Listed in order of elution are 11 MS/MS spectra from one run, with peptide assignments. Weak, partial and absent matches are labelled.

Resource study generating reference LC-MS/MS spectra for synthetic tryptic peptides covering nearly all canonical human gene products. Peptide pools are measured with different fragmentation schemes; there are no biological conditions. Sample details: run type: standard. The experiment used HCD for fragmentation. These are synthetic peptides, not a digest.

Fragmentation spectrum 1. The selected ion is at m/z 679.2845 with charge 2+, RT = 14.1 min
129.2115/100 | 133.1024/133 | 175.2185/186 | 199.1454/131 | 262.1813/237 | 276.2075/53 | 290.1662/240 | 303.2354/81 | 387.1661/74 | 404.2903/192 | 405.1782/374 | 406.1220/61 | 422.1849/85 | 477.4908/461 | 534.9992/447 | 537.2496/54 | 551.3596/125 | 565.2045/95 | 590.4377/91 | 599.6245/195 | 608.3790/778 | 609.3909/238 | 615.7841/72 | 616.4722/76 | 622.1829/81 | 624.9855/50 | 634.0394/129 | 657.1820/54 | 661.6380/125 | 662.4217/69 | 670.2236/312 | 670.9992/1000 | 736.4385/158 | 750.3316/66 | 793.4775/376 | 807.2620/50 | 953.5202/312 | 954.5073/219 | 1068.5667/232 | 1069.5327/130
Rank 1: C(cam)EDC(cam)GKGFTQR - toss-up, 60%
Marked peaks:
129.2115/100 [unassigned] | 133.1024/133 [unassigned] | 175.2185/186 [unassigned] | 199.1454/131 [unassigned] | 262.1813/237 [unassigned] | 276.2075/53 [unassigned] | 290.1662/240 [unassigned] | 303.2354/81 [unassigned] | 387.1661/74 [unassigned] | 404.2903/192 [unassigned] | 405.1782/374 [unassigned] | 406.1220/61 [unassigned] | 422.1849/85 [unassigned] | 477.4908/461 [unassigned] | 534.9992/447 [unassigned] | 537.2496/54 [unassigned] | 551.3596/125 [unassigned] | 565.2045/95 [unassigned] | 590.4377/91 [unassigned] | 599.6245/195 [unassigned] | 608.3790/778 [unassigned] | 609.3909/238 [unassigned] | 615.7841/72 [unassigned] | 616.4722/76 [unassigned] | 622.1829/81 [unassigned] | 624.9855/50 [unassigned] | 634.0394/129 [unassigned] | 657.1820/54 [unassigned] | 661.6380/125 [unassigned] | 662.4217/69 [unassigned] | 670.2236/312 [unassigned] | 670.9992/1000 [unassigned] | 736.4385/158 [unassigned] | 750.3316/66 [unassigned] | 793.4775/376 [unassigned] | 807.2620/50 [b7] | 953.5202/312 [unassigned] | 954.5073/219 [unassigned] | 1068.5667/232 [unassigned] | 1069.5327/130 [unassigned]

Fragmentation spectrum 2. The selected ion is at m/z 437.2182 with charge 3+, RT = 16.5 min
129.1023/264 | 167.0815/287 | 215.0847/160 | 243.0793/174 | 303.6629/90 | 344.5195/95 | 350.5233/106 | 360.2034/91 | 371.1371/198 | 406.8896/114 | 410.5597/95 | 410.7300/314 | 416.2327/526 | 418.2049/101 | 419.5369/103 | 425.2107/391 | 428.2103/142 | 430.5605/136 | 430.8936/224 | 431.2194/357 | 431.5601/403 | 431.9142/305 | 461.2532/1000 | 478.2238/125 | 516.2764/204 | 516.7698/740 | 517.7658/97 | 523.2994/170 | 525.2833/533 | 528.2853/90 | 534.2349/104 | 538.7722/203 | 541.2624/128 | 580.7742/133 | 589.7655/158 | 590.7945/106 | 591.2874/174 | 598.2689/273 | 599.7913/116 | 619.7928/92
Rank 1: EMQTTLKSSER - near certain, 99%
Formula: C52H92N16O21S
Share of listed intensity explained: 44%
Stretches of unproven order: S8-R11
Marked peaks:
129.1023/264 [unassigned] | 167.0815/287 [unassigned] | 215.0847/160 [unassigned] | 243.0793/174 [b2-H2O] | 303.6629/90 [y5^2] | 344.5195/95 [unassigned] | 350.5233/106 [y9^3] | 360.2034/91 [y6^2] | 371.1371/198 [b3-H2O] | 406.8896/114 [unassigned] | 410.5597/95 [unassigned] | 410.7300/314 [y7^2] | 416.2327/526 [unassigned] | 418.2049/101 [unassigned] | 419.5369/103 [unassigned] | 425.2107/391 [unassigned] | 428.2103/142 [unassigned] | 430.5605/136 [unassigned] | 430.8936/224 [unassigned] | 431.2194/357 [precursor-H2O^3] | 431.5601/403 [unassigned] | 431.9142/305 [unassigned] | 461.2532/1000 [y8^2] | 478.2238/125 [y4] | 516.2764/204 [y9-H2O^2] | 516.7698/740 [y9-NH3^2] | 517.7658/97 [unassigned] | 523.2994/170 [unassigned] | 525.2833/533 [y9^2] | 528.2853/90 [unassigned] | 534.2349/104 [unassigned] | 538.7722/203 [unassigned] | 541.2624/128 [unassigned] | 580.7742/133 [unassigned] | 589.7655/158 [unassigned] | 590.7945/106 [y10^2] | 591.2874/174 [unassigned] | 598.2689/273 [unassigned] | 599.7913/116 [unassigned] | 619.7928/92 [unassigned]

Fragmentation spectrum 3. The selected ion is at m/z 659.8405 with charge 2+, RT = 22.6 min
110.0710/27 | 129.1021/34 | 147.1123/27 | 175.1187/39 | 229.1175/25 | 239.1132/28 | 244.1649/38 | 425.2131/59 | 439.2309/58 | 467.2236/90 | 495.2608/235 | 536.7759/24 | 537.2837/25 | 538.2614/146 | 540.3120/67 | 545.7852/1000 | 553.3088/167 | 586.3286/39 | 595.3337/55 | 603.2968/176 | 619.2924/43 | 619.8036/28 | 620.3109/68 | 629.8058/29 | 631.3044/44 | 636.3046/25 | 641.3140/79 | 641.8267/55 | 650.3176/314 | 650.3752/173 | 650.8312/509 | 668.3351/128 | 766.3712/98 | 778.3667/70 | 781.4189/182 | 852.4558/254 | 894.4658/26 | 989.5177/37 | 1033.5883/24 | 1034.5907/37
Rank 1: IDTHAIDKYSR - near certain, 99%
Formula: C57H91N17O19
Share of listed intensity explained: 72%
Stretches of unproven order: Y9-S10
Marked peaks:
110.0710/27 [immonium H] | 129.1021/34 [unassigned] | 147.1123/27 [unassigned] | 175.1187/39 [y1] | 229.1175/25 [b2] | 239.1132/28 [internal TH] | 244.1649/38 [unassigned] | 425.2131/59 [y3] | 439.2309/58 [a4] | 467.2236/90 [b4] | 495.2608/235 [y8^2] | 536.7759/24 [y9-H2O^2] | 537.2837/25 [unassigned] | 538.2614/146 [b5] | 540.3120/67 [unassigned] | 545.7852/1000 [y9^2] | 553.3088/167 [y4] | 586.3286/39 [unassigned] | 595.3337/55 [unassigned] | 603.2968/176 [y10^2] | 619.2924/43 [unassigned] | 619.8036/28 [unassigned] | 620.3109/68 [unassigned] | 629.8058/29 [unassigned] | 631.3044/44 [unassigned] | 636.3046/25 [unassigned] | 641.3140/79 [unassigned] | 641.8267/55 [unassigned] | 650.3176/314 [unassigned] | 650.3752/173 [unassigned] | 650.8312/509 [precursor-H2O^2] | 668.3351/128 [y5] | 766.3712/98 [b7] | 778.3667/70 [unassigned] | 781.4189/182 [y6] | 852.4558/254 [y7] | 894.4658/26 [b8] | 989.5177/37 [y8] | 1033.5883/24 [unassigned] | 1034.5907/37 [unassigned]

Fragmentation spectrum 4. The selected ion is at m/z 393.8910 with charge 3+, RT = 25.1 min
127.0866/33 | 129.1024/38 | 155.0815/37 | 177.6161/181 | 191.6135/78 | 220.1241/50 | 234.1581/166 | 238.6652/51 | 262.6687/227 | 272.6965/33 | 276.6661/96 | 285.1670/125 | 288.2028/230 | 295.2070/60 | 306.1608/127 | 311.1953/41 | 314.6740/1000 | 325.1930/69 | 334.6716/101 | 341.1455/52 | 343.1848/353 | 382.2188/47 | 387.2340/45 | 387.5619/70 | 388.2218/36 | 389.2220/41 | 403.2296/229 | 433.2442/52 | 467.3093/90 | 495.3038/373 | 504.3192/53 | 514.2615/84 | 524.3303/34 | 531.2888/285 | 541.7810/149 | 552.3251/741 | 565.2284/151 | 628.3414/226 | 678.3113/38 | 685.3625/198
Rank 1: GRAPLGPQDLR - near certain, 99%
Formula: C50H86N18O15
Share of listed intensity explained: 76%
Stretches of unproven order: G1-A3, L10-R11
Marked peaks:
127.0866/33 [internal GP-CO] | 129.1024/38 [unassigned] | 155.0815/37 [internal GP] | 177.6161/181 [unassigned] | 191.6135/78 [b4^2] | 220.1241/50 [unassigned] | 234.1581/166 [unassigned] | 238.6652/51 [unassigned] | 262.6687/227 [unassigned] | 272.6965/33 [unassigned] | 276.6661/96 [b6^2] | 285.1670/125 [b3] | 288.2028/230 [y2] | 295.2070/60 [unassigned] | 306.1608/127 [y5-NH3^2] | 311.1953/41 [unassigned] | 314.6740/1000 [y5^2] | 325.1930/69 [b7^2] | 334.6716/101 [y6-NH3^2] | 341.1455/52 [internal PQD] | 343.1848/353 [y6^2] | 382.2188/47 [b4] | 387.2340/45 [unassigned] | 387.5619/70 [unassigned] | 388.2218/36 [unassigned] | 389.2220/41 [b8^2] | 403.2296/229 [y3] | 433.2442/52 [unassigned] | 467.3093/90 [a5] | 495.3038/373 [b5] | 504.3192/53 [unassigned] | 514.2615/84 [y4-NH3] | 524.3303/34 [a6] | 531.2888/285 [y4] | 541.7810/149 [unassigned] | 552.3251/741 [b6] | 565.2284/151 [unassigned] | 628.3414/226 [y5] | 678.3113/38 [unassigned] | 685.3625/198 [y6]

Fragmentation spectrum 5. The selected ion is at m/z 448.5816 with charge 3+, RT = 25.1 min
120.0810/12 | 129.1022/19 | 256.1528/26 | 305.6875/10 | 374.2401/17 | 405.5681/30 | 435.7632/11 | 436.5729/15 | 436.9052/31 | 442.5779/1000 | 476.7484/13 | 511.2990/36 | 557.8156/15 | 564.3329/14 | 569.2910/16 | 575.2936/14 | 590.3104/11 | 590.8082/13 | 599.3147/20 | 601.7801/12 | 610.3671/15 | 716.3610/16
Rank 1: ESKEIFVHINK - near certain, 99%
Formula: C61H98N16O18
Share of listed intensity explained: 94%
Stretches of unproven order: K3-E4, I5-F6, I9-N10
Marked peaks:
120.0810/12 [immonium F] | 129.1022/19 [y1-H2O] | 256.1528/26 [y4^2] | 305.6875/10 [y5^2] | 374.2401/17 [y3] | 405.5681/30 [y10^3] | 435.7632/11 [y7^2] | 436.5729/15 [unassigned] | 436.9052/31 [unassigned] | 442.5779/1000 [precursor-H2O^3] | 476.7484/13 [b8-H2O^2] | 511.2990/36 [y4] | 557.8156/15 [unassigned] | 564.3329/14 [y9^2] | 569.2910/16 [b5-H2O] | 575.2936/14 [unassigned] | 590.3104/11 [b10-H2O^2] | 590.8082/13 [b10-NH3^2] | 599.3147/20 [b10^2] | 601.7801/12 [unassigned] | 610.3671/15 [y5] | 716.3610/16 [b6-H2O]

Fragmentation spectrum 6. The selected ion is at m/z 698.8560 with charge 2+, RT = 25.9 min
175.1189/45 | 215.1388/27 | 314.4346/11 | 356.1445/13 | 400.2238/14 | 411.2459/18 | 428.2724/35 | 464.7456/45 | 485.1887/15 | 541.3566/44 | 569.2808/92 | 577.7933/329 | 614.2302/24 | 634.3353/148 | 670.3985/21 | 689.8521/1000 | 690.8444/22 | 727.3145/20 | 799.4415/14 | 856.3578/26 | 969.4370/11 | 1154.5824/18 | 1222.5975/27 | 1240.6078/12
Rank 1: ELPEEEEIPRR - near certain, 99%
Formula: C59H97N17O22
Share of listed intensity explained: 98%
Stretches of unproven order: P3-E4, P9-R10
Marked peaks:
175.1189/45 [y1] | 215.1388/27 [a2] | 314.4346/11 [unassigned] | 356.1445/13 [internal PEE] | 400.2238/14 [y6^2] | 411.2459/18 [y3-NH3] | 428.2724/35 [y3] | 464.7456/45 [y7^2] | 485.1887/15 [internal PEEE] | 541.3566/44 [y4] | 569.2808/92 [y9-NH3^2] | 577.7933/329 [y9^2] | 614.2302/24 [internal PEEEE] | 634.3353/148 [y10^2] | 670.3985/21 [y5] | 689.8521/1000 [precursor-H2O^2] | 690.8444/22 [unassigned] | 727.3145/20 [b6] | 799.4415/14 [y6] | 856.3578/26 [b7] | 969.4370/11 [b8] | 1154.5824/18 [y9] | 1222.5975/27 [b10] | 1240.6078/12 [unassigned]

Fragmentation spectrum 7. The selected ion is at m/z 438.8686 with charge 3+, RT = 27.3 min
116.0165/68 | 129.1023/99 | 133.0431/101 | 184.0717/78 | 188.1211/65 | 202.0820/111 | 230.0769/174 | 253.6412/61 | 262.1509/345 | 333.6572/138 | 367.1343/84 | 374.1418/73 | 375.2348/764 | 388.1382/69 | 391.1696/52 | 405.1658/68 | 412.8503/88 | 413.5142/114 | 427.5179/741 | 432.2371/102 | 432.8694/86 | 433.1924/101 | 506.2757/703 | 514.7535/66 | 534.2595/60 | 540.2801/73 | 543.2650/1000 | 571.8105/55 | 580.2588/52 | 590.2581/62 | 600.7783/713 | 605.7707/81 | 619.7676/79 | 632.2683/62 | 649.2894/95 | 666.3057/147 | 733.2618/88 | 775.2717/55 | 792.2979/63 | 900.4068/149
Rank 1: NDGKSFC(cam)MLSR - near certain, 99%
Formula: C53H87N17O18S2
Share of listed intensity explained: 71%
Stretches of unproven order: S5-F6, S10-R11
Marked peaks:
116.0165/68 [unassigned] | 129.1023/99 [unassigned] | 133.0431/101 [immonium C(cam)] | 184.0717/78 [unassigned] | 188.1211/65 [y3^2] | 202.0820/111 [a2] | 230.0769/174 [b2] | 253.6412/61 [y4^2] | 262.1509/345 [y2] | 333.6572/138 [y5^2] | 367.1343/84 [unassigned] | 374.1418/73 [unassigned] | 375.2348/764 [y3] | 388.1382/69 [unassigned] | 391.1696/52 [unassigned] | 405.1658/68 [b7^2] | 412.8503/88 [unassigned] | 413.5142/114 [unassigned] | 427.5179/741 [unassigned] | 432.2371/102 [unassigned] | 432.8694/86 [precursor-H2O^3] | 433.1924/101 [precursor-NH3^3] | 506.2757/703 [y4] | 514.7535/66 [y8^2] | 534.2595/60 [y9-H2O^2] | 540.2801/73 [unassigned] | 543.2650/1000 [y9^2] | 571.8105/55 [unassigned] | 580.2588/52 [unassigned] | 590.2581/62 [unassigned] | 600.7783/713 [y10^2] | 605.7707/81 [unassigned] | 619.7676/79 [unassigned] | 632.2683/62 [b6-NH3] | 649.2894/95 [b6] | 666.3057/147 [y5] | 733.2618/88 [unassigned] | 775.2717/55 [unassigned] | 792.2979/63 [b7-NH3] | 900.4068/149 [y7]

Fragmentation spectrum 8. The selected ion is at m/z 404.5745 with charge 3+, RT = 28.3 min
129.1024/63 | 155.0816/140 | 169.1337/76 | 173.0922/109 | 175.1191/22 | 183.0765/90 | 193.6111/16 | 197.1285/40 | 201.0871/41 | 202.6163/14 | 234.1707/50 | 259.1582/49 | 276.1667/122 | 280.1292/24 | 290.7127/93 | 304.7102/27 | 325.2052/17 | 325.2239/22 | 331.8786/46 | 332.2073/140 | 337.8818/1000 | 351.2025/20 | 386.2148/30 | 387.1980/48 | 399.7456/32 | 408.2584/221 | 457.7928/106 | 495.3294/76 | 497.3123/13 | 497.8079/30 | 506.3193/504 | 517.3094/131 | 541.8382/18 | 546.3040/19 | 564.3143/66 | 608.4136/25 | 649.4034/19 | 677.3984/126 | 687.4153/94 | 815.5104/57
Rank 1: EAPVKGLLQTR - near certain, 99%
Formula: C53H94N16O16
Share of listed intensity explained: 83%
Stretches of unproven order: G6-L7
Marked peaks:
129.1024/63 [unassigned] | 155.0816/140 [unassigned] | 169.1337/76 [internal PV-CO] | 173.0922/109 [a2] | 175.1191/22 [y1] | 183.0765/90 [b2-H2O] | 193.6111/16 [y3-H2O^2] | 197.1285/40 [internal PV] | 201.0871/41 [b2] | 202.6163/14 [y3^2] | 234.1707/50 [unassigned] | 259.1582/49 [y4^2] | 276.1667/122 [y2] | 280.1292/24 [b3-H2O] | 290.7127/93 [unassigned] | 304.7102/27 [unassigned] | 325.2052/17 [unassigned] | 325.2239/22 [internal PVK] | 331.8786/46 [unassigned] | 332.2073/140 [unassigned] | 337.8818/1000 [y9^3] | 351.2025/20 [unassigned] | 386.2148/30 [y3-H2O] | 387.1980/48 [y3-NH3] | 399.7456/32 [y7-NH3^2] | 408.2584/221 [y7^2] | 457.7928/106 [y8^2] | 495.3294/76 [internal PVKGL] | 497.3123/13 [y9-H2O^2] | 497.8079/30 [y9-NH3^2] | 506.3193/504 [y9^2] | 517.3094/131 [y4] | 541.8382/18 [y10^2] | 546.3040/19 [unassigned] | 564.3143/66 [b6-H2O] | 608.4136/25 [internal PVKGLL] | 649.4034/19 [unassigned] | 677.3984/126 [b7-H2O] | 687.4153/94 [y6] | 815.5104/57 [y7]

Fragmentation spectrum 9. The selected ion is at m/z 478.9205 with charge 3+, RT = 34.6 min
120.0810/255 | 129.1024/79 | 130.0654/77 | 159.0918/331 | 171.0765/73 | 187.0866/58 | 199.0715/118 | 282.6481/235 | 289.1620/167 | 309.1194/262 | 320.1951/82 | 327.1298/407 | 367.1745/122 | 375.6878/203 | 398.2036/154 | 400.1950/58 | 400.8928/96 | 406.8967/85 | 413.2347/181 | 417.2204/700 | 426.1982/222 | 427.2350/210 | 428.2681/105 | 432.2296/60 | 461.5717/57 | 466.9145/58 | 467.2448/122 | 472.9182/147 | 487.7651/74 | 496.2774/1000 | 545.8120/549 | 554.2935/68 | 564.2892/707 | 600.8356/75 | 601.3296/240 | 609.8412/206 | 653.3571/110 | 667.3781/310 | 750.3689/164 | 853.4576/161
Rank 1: ESQVKIWFQNR - near certain, 99%
Formula: C65H99N19O18
Share of listed intensity explained: 84%
Stretches of unproven order: N10-R11
Marked peaks:
120.0810/255 [immonium F] | 129.1024/79 [unassigned] | 130.0654/77 [unassigned] | 159.0918/331 [immonium W] | 171.0765/73 [unassigned] | 187.0866/58 [unassigned] | 199.0715/118 [b2-H2O] | 282.6481/235 [y4^2] | 289.1620/167 [y2] | 309.1194/262 [unassigned] | 320.1951/82 [unassigned] | 327.1298/407 [b3-H2O] | 367.1745/122 [y5-NH3^2] | 375.6878/203 [y5^2] | 398.2036/154 [unassigned] | 400.1950/58 [y3-NH3] | 400.8928/96 [unassigned] | 406.8967/85 [y9^3] | 413.2347/181 [unassigned] | 417.2204/700 [y3] | 426.1982/222 [b4-H2O] | 427.2350/210 [b7-H2O^2] | 428.2681/105 [internal KIW] | 432.2296/60 [y6^2] | 461.5717/57 [unassigned] | 466.9145/58 [unassigned] | 467.2448/122 [unassigned] | 472.9182/147 [precursor-H2O^3] | 487.7651/74 [y7-NH3^2] | 496.2774/1000 [y7^2] | 545.8120/549 [y8^2] | 554.2935/68 [b5-H2O] | 564.2892/707 [y4] | 600.8356/75 [unassigned] | 601.3296/240 [y9-NH3^2] | 609.8412/206 [y9^2] | 653.3571/110 [y10^2] | 667.3781/310 [b6-H2O] | 750.3689/164 [y5] | 853.4576/161 [b7-H2O]

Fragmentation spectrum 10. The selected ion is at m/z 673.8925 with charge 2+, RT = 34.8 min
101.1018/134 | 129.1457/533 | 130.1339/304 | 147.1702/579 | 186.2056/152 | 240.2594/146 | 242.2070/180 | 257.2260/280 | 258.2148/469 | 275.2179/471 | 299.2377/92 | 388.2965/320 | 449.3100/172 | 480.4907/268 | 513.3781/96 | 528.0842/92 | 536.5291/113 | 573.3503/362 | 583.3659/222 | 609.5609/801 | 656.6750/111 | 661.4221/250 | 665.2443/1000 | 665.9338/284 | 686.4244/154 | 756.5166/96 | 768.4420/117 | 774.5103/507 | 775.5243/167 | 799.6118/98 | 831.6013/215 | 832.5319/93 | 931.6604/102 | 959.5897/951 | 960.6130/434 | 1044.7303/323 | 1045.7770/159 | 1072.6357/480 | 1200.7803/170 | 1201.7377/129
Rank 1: EYRVLLGQLQK - toss-up, 60%
Marked peaks:
101.1018/134 [unassigned] | 129.1457/533 [unassigned] | 130.1339/304 [unassigned] | 147.1702/579 [unassigned] | 186.2056/152 [unassigned] | 240.2594/146 [unassigned] | 242.2070/180 [unassigned] | 257.2260/280 [unassigned] | 258.2148/469 [unassigned] | 275.2179/471 [unassigned] | 299.2377/92 [unassigned] | 388.2965/320 [unassigned] | 449.3100/172 [unassigned] | 480.4907/268 [unassigned] | 513.3781/96 [unassigned] | 528.0842/92 [unassigned] | 536.5291/113 [unassigned] | 573.3503/362 [unassigned] | 583.3659/222 [unassigned] | 609.5609/801 [unassigned] | 656.6750/111 [unassigned] | 661.4221/250 [unassigned] | 665.2443/1000 [unassigned] | 665.9338/284 [unassigned] | 686.4244/154 [y6] | 756.5166/96 [unassigned] | 768.4420/117 [unassigned] | 774.5103/507 [unassigned] | 775.5243/167 [unassigned] | 799.6118/98 [unassigned] | 831.6013/215 [unassigned] | 832.5319/93 [unassigned] | 931.6604/102 [unassigned] | 959.5897/951 [unassigned] | 960.6130/434 [unassigned] | 1044.7303/323 [unassigned] | 1045.7770/159 [unassigned] | 1072.6357/480 [b9] | 1200.7803/170 [unassigned] | 1201.7377/129 [unassigned]

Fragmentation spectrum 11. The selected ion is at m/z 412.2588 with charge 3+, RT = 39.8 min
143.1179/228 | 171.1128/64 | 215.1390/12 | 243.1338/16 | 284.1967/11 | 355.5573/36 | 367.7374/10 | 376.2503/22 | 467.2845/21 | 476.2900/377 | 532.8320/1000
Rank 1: GLLEAPRILPR - very likely, 90%
Formula: C56H99N17O14
Share of listed intensity explained: 100%
Stretches of unproven order: G1-L2, E4-A5, P6-R11
Marked peaks:
143.1179/228 [a2] | 171.1128/64 [b2] | 215.1390/12 [internal LE-CO] | 243.1338/16 [internal LE] | 284.1967/11 [b3] | 355.5573/36 [y9^3] | 367.7374/10 [y6-NH3^2] | 376.2503/22 [y6^2] | 467.2845/21 [y8-H2O^2] | 476.2900/377 [y8^2] | 532.8320/1000 [y9^2]